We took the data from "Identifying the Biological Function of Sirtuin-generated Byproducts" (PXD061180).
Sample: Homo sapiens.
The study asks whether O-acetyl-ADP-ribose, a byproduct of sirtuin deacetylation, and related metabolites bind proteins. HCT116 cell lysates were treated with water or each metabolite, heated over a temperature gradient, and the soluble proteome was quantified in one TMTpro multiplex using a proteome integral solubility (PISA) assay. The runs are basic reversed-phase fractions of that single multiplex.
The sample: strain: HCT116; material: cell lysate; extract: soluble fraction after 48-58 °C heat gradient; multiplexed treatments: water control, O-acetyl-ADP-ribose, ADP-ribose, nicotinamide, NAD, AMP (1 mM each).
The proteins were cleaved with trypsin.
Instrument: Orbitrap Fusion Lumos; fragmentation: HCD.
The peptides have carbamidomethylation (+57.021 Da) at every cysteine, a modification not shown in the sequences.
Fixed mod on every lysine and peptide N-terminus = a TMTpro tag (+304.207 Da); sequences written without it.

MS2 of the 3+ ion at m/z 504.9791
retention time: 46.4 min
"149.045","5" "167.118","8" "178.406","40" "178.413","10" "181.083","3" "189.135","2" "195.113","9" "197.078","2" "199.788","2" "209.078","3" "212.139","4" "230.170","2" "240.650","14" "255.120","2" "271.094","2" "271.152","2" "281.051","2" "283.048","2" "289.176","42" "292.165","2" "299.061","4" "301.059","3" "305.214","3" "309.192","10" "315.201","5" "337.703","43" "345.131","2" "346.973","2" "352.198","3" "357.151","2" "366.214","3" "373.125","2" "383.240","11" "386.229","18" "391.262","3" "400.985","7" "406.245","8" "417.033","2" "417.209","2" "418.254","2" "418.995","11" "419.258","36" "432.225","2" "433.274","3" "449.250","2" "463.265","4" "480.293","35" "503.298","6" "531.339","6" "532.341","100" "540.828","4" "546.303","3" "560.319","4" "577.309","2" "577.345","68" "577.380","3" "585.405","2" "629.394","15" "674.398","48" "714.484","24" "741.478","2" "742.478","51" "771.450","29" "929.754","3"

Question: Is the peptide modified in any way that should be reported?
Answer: Yes - methylation on R11.

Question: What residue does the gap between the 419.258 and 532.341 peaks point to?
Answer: The gap comes to 113.083. The residue that fits is leucine or isoleucine (L/I), residue mass 113.084.

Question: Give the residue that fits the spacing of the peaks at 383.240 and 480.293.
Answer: They sit 97.053 apart, and that matches proline (P) (residue mass 97.053).

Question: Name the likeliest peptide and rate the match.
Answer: NLPLPPPPPPR[Methyl]
Match confidence: fairly confident, 90%

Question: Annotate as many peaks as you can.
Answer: 532.341 -> b2 | 577.345 -> y5 | 742.478 -> b4 | 674.398 -> y6 | 337.703 -> y6^2 | 289.176 -> y5^2 | 419.258 -> b1 | 480.293 -> y4 | 771.450 -> y7 | 714.484 -> a4 | 386.229 -> y7^2 | 629.394 -> b3 | 240.650 -> y4^2 | 383.240 -> y3 | 195.113 -> internal PP | 167.118 -> internal PP-CO | 560.319 -> y5-NH3 | 463.265 -> y4-NH3 | 391.262 -> a1 | 366.214 -> y3-NH3 | 305.214 -> tag ion | 189.135 -> y1 | 292.165 -> internal PPP

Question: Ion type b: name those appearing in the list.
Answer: b1, b2, b3 and b4.

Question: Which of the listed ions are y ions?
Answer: y1, y3, y4, y5, y6 and y7.

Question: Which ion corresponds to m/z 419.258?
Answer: Ion: b1. m/z: 419.258. Corresponds to the first residue (N), charge 1+.